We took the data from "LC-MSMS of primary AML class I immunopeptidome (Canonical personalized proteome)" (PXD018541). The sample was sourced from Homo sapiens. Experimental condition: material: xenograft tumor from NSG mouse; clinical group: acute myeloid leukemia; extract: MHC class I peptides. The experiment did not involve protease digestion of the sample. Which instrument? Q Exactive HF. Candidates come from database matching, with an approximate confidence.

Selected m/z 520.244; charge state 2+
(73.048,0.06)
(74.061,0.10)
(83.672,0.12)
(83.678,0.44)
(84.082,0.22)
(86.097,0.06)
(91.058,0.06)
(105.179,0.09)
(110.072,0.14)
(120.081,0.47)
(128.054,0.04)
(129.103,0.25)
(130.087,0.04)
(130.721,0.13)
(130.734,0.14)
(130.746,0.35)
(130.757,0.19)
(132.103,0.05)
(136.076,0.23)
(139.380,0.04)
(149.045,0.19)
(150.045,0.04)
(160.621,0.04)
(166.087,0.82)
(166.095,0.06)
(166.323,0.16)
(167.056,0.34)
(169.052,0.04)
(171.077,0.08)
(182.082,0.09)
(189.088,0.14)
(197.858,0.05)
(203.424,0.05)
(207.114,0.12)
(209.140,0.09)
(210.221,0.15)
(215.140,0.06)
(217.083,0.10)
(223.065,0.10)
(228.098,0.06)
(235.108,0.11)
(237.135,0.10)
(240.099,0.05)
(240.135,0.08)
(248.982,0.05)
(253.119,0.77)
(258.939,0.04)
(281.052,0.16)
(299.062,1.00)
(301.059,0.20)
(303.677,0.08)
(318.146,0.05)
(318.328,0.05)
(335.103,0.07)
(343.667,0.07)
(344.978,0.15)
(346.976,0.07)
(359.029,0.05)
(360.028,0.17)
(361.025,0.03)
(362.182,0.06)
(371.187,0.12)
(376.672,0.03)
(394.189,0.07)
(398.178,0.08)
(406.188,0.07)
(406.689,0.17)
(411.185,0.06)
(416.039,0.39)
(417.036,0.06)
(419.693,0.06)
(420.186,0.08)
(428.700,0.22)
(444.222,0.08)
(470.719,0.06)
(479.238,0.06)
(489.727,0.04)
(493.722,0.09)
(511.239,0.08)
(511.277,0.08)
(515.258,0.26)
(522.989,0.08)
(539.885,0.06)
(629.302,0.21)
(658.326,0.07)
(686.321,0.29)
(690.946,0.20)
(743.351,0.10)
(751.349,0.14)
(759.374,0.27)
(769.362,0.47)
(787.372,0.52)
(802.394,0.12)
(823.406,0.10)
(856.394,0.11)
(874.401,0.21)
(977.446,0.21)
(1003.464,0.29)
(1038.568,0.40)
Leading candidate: RETGANGTSF
Match confidence: 99%
Could also be: none in contention
Molecular formula: C42H66N14O17; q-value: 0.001; Neutral mass: 1038.473 Da; Stretches of unproven order: R1-G4
Assignments: 166.09 (y1) | 253.12 (y2) | 411.19 (y4) | 444.22 (b4) | 515.26 (b5) | 629.30 (b6) | 686.32 (b7) | 343.67 (b7++) | 787.37 (b8) | 394.19 (b8++) | 874.40 (b9) | 235.11 (y2-H2O) | 769.36 (b8-H2O) | 856.39 (b9-H2O) | 428.70 (b9-H2O++) | 658.33 (a7) | 759.37 (a8) | 511.24 (precursor-H2O++) | 74.06 (Imm-T) | 120.08 (Imm-F)